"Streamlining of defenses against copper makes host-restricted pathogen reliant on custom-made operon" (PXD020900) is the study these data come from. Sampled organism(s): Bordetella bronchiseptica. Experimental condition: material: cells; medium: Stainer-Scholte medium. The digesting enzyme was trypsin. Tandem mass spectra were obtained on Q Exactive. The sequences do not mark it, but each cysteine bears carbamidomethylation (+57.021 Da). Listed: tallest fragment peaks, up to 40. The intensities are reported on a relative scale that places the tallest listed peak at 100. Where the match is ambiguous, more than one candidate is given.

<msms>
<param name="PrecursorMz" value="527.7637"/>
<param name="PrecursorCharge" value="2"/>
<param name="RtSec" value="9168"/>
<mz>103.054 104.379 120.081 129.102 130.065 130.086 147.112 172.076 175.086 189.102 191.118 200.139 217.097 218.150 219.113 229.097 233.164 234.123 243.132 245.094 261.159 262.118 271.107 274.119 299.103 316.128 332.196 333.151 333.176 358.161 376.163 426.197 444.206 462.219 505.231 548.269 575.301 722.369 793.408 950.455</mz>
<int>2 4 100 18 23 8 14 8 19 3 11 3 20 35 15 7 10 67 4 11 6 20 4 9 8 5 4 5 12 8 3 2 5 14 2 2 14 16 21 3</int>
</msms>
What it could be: {"NFAFLEDAK": "99%"}
Modifications: none | Formula: C49H71N11O15 | Calculated monoisotopic mass: 1053.5131 Da | From protein: N-acetyltransferase YedL (L490_3623, A0ABR4RMM7) | Residues: 367-375 | Measured neutral mass: 1053.513 Da | Stretches of unproven order: N1-F2
Fragment matches: F immonium at 120.081; y1-H2O at 129.102; y1-NH3 at 130.086; y1 at 147.112; internal-FA-CO at 191.118; y2-H2O at 200.139; y2 at 218.150; internal-FA at 219.113; internal-FL-CO at 233.164; a2 at 234.123; internal-LE at 243.132; b2-NH3 at 245.094; internal-FL at 261.159; b2 at 262.118; b3-NH3 at 316.128; internal-AFL at 332.196; b3 at 333.151; y3 at 333.176; internal-LED at 358.161; y4-H2O at 444.206; y4 at 462.219; internal-FLED at 505.231; y5 at 575.301; y6 at 722.369; y7 at 793.408